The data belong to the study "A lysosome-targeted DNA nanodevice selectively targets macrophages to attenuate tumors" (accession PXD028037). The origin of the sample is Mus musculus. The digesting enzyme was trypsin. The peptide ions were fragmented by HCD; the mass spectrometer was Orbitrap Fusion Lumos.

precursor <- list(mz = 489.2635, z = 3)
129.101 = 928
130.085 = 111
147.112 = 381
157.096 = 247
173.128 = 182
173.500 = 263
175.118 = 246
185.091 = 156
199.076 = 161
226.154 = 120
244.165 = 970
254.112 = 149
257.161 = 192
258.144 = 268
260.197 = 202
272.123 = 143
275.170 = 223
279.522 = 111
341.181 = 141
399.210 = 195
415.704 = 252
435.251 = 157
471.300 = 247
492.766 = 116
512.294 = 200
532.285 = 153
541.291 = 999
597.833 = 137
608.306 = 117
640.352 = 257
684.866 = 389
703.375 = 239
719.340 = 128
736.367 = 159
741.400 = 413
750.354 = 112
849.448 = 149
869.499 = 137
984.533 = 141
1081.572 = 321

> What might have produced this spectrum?
* PSSLPDKTQLHSR (firm, 99%)

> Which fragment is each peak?
a2 157.10 | y1 175.12 | b2 185.09 | b3-H2O 254.11 | b3 272.12 | internal PDK 341.18 | y3 399.21 | y7++ 435.25 | y8++ 492.77 | y4 512.29 | y9-H2O++ 532.29 | y9++ 541.29 | y10++ 597.83 | y5 640.35 | y12++ 684.87 | y6 741.40 | y7 869.50 | y8 984.53 | y9 1081.57

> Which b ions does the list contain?
b2 and b3.

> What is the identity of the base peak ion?
Assignment for m/z 541.291: y9++, i.e. the last 9 residues (PDKTQLHSR), charge 2+.

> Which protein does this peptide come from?
Fermitin family homolog 3 (Fermt3, Q8K1B8), residues 216 to 228.

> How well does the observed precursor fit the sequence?
Calculated m/z: 489.2634; error: +0.1 ppm.